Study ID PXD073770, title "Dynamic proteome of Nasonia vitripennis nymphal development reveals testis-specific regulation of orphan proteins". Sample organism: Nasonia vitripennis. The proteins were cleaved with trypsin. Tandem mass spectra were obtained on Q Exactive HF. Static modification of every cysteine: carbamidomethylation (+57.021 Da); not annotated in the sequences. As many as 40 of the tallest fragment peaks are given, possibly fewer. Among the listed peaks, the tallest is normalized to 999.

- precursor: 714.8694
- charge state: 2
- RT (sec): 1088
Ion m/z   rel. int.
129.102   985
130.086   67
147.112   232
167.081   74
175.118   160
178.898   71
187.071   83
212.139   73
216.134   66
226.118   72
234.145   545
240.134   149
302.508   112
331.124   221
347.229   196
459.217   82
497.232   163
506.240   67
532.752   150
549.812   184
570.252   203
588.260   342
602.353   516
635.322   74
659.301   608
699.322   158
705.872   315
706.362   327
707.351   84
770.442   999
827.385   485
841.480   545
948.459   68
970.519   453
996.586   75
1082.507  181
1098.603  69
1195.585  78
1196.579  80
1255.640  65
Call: SGGEKEAPAPSALSK, probability 0.99
Elemental formula: C60H101N17O23; Calculated monoisotopic mass: 1427.7256 Da; Bonds covered: 9 of 14; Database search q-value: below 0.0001; Protein: Coatomer subunit beta (100114081, A0A7M7GBU4); Position in protein: 702-716; Stretches of unproven order: S1-E4, P8-A9, P10-S11
Peak annotations: y(1)-H2O (129.10), y(1)-NH3 (130.09), y(1) (147.11), int(GE) (187.07), y(2)-H2O (216.13), y(2) (234.15), int(APA) (240.13), b(4) (331.12), y(3) (347.23), b(5) (459.22), b(11)-H2O 2+ (497.23), b(11) 2+ (506.24), b(12)-H2O 2+ (532.75), y(11) 2+ (549.81), b(6)-H2O (570.25), b(6) (588.26), y(6) (602.35), b(7) (659.30), precursor-H2O 2+ (705.87), precursor-NH3 2+ (706.36), y(8) (770.44), b(9) (827.39), y(9) (841.48), y(10) (970.52), b(12) (1082.51), y(11) (1098.60), b(13) (1195.59), b(13) isotope (1196.58)